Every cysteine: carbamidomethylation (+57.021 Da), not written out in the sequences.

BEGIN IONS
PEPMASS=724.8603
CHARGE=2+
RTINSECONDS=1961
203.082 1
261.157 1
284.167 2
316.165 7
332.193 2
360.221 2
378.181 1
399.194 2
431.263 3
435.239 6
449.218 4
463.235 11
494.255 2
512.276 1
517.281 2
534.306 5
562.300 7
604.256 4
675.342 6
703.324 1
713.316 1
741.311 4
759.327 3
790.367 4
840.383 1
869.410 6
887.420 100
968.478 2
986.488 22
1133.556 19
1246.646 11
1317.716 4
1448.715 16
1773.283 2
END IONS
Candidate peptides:
  MALFVPDYIDHK - 0.99
Modified residues: none; Theoretical neutral mass: 1447.7170 Da; Bond coverage: 9 of 11; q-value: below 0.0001; From protein: Mitochondrial glyco protein (PDIGIT_LOCUS12127, A0A9W4XSG3); Species: Periconia digitata; Residues whose order the peaks leave open: M1-A2, H11-K12
Peak identities: b2 (203.082) | int. LF (261.157) | y2 (284.167) | b3 (316.165) | int. ALF (332.193) | y3 (399.194) | int. ALFV (431.263) | a4 (435.239) | b4 (463.235) | y4 (512.276) | a5 (534.306) | b5 (562.300) | int. PDYID (604.256) | y5 (675.342) | int. PDYIDH (741.311) | y6 (790.367) | y7-H2O (869.410) | y7 (887.420) | y8-H2O (968.478) | y8 (986.488) | y9 (1133.556) | y10 (1246.646) | parent (1448.715)

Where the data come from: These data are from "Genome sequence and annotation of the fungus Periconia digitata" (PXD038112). Sample species: Periconia digitata. Recorded for this sample: strain: Y3 (CNCM I-4278); material: mycelium. Peptides were produced with trypsin as the protease. Instrument of acquisition: timsTOF Pro.